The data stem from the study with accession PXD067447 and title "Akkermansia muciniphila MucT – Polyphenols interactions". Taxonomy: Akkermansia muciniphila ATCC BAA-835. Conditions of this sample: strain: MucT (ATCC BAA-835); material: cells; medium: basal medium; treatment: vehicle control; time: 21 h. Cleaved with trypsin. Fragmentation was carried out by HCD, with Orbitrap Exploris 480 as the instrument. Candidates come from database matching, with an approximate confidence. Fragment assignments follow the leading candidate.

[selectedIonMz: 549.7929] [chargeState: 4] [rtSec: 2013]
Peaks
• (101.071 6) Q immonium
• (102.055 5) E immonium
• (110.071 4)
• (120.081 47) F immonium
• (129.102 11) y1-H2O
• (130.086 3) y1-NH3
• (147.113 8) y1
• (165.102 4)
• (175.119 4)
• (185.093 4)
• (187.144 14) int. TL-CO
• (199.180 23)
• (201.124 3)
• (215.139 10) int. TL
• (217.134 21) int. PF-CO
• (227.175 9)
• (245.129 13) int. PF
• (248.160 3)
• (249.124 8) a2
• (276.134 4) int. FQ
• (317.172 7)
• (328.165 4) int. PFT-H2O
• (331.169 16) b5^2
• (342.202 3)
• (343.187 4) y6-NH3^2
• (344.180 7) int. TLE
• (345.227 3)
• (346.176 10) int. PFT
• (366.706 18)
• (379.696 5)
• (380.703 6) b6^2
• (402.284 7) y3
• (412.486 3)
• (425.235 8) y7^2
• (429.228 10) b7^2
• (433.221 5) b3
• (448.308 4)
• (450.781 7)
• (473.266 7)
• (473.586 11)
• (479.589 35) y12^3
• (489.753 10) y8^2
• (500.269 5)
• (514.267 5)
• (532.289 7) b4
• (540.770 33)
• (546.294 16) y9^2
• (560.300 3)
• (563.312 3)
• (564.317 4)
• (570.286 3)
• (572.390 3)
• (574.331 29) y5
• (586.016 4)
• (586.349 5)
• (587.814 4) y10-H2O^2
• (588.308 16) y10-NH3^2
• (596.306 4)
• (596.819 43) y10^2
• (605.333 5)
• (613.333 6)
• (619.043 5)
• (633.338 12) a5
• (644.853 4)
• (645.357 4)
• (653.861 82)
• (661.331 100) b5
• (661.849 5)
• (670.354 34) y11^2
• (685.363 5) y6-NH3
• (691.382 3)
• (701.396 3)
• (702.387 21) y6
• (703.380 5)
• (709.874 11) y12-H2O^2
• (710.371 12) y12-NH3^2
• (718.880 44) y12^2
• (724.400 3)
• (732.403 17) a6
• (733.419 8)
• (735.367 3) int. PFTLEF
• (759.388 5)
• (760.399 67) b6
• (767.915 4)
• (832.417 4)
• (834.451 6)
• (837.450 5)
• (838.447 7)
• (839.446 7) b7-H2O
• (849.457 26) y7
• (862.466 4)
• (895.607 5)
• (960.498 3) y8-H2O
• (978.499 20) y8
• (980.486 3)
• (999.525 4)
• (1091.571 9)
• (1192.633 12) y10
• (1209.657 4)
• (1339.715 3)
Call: FERVEVPFTLEFQGDRVK 99%
Modified residues: none
Molecular formula: C101H154N26O29
Calculated mass: 2195.1375 Da
Share of listed intensity explained: 67%
Bonds covered: 13 of 17
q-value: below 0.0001
Protein match: ATP-dependent zinc metalloprotease FtsH (ftsH, B2UMY1)
Protein positions: 208-225
Protein's organism: Akkermansia muciniphila
Neutral mass: 2195.142 Da
Order not fixed by the main ion series: F1-R3, G14-D15, R16-V17
Likely co-fragmented peptide: LLDPPLHEFLPQTK (3+, m/z 549.98): 227.18 is b2, 248.16 is y2, 342.20 is b3, 733.42 is y6, 862.47 is y7, 999.53 is y8, 1209.66 is y10